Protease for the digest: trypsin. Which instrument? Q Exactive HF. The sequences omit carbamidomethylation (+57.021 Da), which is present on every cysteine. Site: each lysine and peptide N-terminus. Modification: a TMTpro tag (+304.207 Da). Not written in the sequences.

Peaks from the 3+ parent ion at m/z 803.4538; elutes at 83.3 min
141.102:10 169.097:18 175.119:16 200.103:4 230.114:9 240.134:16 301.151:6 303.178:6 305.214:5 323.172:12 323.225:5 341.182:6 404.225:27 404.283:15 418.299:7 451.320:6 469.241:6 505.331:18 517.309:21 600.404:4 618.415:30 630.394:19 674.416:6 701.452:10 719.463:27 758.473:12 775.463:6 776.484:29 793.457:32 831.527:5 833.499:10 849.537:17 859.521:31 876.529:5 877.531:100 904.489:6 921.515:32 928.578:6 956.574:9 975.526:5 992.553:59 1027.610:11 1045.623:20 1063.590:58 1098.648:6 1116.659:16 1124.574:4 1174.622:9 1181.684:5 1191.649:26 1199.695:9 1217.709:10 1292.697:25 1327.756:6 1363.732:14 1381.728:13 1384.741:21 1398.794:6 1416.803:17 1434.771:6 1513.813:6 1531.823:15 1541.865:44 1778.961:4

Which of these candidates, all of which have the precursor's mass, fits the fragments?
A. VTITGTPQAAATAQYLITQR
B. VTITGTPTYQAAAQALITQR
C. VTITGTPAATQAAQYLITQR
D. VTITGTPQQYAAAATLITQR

Which one? C, VTITGTPAATQAAQYLITQR.

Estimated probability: 0.99
Ion assignments:
141.102  internal PA-CO
169.097  internal PA
175.119  y_1
200.103  internal QA
230.114  internal TQ
240.134  internal PAA
301.151  internal ATQ
303.178  y_2
305.214  whole tag
341.182  internal TPAA
404.225  y_3
404.283  b_1
469.241  internal PAATQ
505.331  b_2
517.309  y_4
600.404  b_3-H2O
618.415  b_3
630.394  y_5
701.452  b_4-H2O
719.463  b_4
758.473  b_5-H2O
776.484  b_5
793.457  y_6
849.537  a_6
859.521  b_6-H2O
877.531  b_6
904.489  y_7-NH3
921.515  y_7
956.574  b_7-H2O
975.526  y_8-NH3
992.553  y_8
1027.610  b_8-H2O
1045.623  b_8
1063.590  y_9
1098.648  b_9-H2O
1116.659  b_9
1174.622  y_10-NH3
1191.649  y_10
1199.695  b_10-H2O
1217.709  b_10
1292.697  y_11
1327.756  b_11-H2O
1363.732  y_12
1398.794  b_12-H2O
1416.803  b_12
1434.771  y_13
1513.813  y_14-H2O
1531.823  y_14
1778.961  b_15